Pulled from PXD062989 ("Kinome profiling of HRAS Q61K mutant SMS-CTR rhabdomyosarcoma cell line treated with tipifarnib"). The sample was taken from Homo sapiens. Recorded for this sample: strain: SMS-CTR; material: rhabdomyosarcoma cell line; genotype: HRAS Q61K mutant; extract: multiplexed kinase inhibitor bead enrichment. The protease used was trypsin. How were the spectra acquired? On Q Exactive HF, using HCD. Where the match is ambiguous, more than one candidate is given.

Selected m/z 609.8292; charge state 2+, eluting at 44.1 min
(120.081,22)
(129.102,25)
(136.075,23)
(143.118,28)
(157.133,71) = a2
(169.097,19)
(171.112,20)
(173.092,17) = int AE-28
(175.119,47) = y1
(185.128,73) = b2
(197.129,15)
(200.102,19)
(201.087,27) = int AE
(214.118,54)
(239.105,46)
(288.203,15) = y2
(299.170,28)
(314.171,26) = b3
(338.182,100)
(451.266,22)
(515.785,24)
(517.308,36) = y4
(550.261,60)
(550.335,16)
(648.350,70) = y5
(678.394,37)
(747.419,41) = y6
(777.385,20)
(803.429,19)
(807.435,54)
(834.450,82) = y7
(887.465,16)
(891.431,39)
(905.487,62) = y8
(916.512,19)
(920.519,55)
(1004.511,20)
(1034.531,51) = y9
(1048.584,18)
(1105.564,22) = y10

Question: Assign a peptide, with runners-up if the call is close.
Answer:
1. LAEASVMTQLR: 99%

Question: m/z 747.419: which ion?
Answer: The peak at m/z 747.419 comes from y6, that is, the last 6 residues (VMTQLR), charge 1+.

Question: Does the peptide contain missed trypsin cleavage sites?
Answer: No.

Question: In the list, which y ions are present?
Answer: y1, y2, y4, y5, y6, y7, y8, y9 and y10.